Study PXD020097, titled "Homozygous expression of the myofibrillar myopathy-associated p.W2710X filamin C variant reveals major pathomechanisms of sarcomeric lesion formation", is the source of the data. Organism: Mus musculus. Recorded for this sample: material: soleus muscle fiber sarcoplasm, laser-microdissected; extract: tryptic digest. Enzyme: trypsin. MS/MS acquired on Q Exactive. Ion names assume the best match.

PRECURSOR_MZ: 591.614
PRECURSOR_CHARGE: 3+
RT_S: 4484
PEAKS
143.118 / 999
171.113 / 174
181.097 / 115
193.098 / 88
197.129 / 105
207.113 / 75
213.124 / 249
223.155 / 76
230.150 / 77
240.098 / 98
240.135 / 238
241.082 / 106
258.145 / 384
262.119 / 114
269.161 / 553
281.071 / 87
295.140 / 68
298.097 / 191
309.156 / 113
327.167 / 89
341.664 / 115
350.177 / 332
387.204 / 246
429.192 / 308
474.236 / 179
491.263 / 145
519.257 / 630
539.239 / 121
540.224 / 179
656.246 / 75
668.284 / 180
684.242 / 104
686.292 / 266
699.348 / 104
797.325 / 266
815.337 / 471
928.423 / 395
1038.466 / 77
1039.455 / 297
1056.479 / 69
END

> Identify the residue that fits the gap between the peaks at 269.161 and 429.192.
Difference 160.031, in line with cysteine (C) with carbamidomethylation (residue mass 160.031).

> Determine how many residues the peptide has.
The peptide has 14 residues.

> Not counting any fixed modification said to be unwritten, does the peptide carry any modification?
Yes, this peptide has carbamidomethylation on the N-terminus and carbamidomethylation on C12.

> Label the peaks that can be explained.
269.161 [y2 +HI]; 429.192 [y3 +C(cam)]; 686.292 [y5 +EQ]; 815.337 [y6 +E]; 928.423 [y7 +L]; 1056.479 [y8 +Q]; 171.113 [b1 +(cam)-L]; 258.145 [b2 +S]; 519.257 [b4 +FN]; 539.239 [y4-H2O]; 540.224 [y4-NH3]; 668.284 [y5-H2O]; 797.325 [y6-H2O]; 1038.466 [y8-H2O]; 1039.455 [y8-NH3]; 240.135 [b2-H2O]; 387.204 [b3-H2O]; 699.348 [b6-H2O]; 143.118 [a1]; 230.150 [a2]; 491.263 [a4]; 262.119 [int(FN)]; 298.097 [int(C(cam)H)]; 309.156 [int(PTQ-H2O)]; 327.167 [int(PTQ)]

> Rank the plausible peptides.
(cam)-LSFNPTQLEEQC(cam)HI - strong, 90%

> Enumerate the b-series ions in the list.
b1, b2 and b4.

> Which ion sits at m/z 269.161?
You are looking at y2 at m/z 269.161, which corresponds to the last 2 residues (HI), charge 1+.

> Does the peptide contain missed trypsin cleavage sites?
No missed cleavages.

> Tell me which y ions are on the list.
y2, y3, y5, y6, y7 and y8.